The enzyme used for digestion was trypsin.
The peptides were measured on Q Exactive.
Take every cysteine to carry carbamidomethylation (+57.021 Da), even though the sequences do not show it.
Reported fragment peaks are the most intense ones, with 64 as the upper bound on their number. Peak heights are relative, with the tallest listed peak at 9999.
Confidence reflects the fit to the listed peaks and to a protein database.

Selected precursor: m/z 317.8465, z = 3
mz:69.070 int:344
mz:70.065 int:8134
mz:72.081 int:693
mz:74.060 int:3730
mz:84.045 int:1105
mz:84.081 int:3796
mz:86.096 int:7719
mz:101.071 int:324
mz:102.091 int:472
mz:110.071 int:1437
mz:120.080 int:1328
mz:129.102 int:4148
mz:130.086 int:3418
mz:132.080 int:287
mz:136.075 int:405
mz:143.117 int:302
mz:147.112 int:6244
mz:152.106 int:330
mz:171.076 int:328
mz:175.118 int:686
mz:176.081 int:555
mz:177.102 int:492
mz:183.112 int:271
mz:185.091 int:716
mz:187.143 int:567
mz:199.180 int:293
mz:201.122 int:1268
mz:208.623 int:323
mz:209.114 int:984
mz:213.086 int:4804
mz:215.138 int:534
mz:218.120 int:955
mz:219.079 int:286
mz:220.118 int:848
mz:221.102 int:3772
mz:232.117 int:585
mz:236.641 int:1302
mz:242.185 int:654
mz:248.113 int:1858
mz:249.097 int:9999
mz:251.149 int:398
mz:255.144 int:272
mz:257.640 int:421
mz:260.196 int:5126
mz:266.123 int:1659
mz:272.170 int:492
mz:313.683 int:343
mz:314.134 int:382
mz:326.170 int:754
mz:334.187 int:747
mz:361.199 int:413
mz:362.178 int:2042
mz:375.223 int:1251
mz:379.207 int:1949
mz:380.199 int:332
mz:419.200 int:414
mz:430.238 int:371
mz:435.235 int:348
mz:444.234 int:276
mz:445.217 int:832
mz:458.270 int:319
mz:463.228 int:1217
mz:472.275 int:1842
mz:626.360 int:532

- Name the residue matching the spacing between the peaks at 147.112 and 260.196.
  Observed 113.084, residue mass 113.084, matched to leucine or isoleucine (L/I).

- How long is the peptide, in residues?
  Peptide length = 8 residues.

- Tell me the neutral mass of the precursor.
  First m/z − 1.00728, then × 3: 950.518 Da.

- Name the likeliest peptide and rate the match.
  QHITPDIK, probability 99%

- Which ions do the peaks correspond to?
  70.065 (imm P); 74.060 (y1 2+); 84.045 (imm Q-NH3); 84.081 (imm K-NH3); 86.096 (imm L/I); 101.071 (a1); 110.071 (imm H); 129.102 (y1-H2O); 130.086 (y1-NH3); 147.112 (y1); 185.091 (int PD-CO); 187.143 (int IT-CO); 213.086 (int PD); 215.138 (int IT); 232.117 (b4-NH3 2+); 236.641 (y4 2+); 242.185 (y2-H2O); 248.113 (b2-H2O); 249.097 (b2-NH3); 251.149 (int HI); 260.196 (y2); 266.123 (b2); 314.134 (int TPD); 326.170 (int PDI); 361.199 (b3-H2O); 362.178 (b3-NH3); 375.223 (y3); 379.207 (b3); 463.228 (b4-NH3); 472.275 (y4)